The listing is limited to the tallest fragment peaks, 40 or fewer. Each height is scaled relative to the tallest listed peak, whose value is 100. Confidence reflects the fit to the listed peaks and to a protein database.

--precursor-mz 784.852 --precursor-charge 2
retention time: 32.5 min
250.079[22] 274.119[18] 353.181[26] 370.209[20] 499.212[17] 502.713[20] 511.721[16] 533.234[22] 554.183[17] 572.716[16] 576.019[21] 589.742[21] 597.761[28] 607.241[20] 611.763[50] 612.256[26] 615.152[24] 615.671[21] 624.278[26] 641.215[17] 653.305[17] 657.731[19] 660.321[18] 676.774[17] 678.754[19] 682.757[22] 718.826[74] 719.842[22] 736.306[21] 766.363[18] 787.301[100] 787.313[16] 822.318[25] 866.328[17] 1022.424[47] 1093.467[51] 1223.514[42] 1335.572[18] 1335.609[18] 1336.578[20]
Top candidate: AY(ph)HEQLTVAEITN
Reliability: 98%
Molecular formula: C65H102N17O26P
Theoretical neutral mass: 1567.6920 Da
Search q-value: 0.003
Protein match: Tubulin alpha-1C chain (TUBA1C, Q9BQE3)
Taxon: Homo sapiens
Residues the ladder does not order: A1-L6, T7-V8
Explained peaks: 822.318 (b6+) | 1022.424 (b8+) | 511.721 (b8++) | 1093.467 (b9+) | 611.763 (b10++) | 1335.609 (b11+) | 718.826 (b12++) | 502.713 (b8-H2O++)

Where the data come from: Sample from Homo sapiens. Experimental condition: strain: HEK293T; material: cell lysate; extract: TiO2 phosphopeptide enrichment. Proteolysis was carried out with trypsin.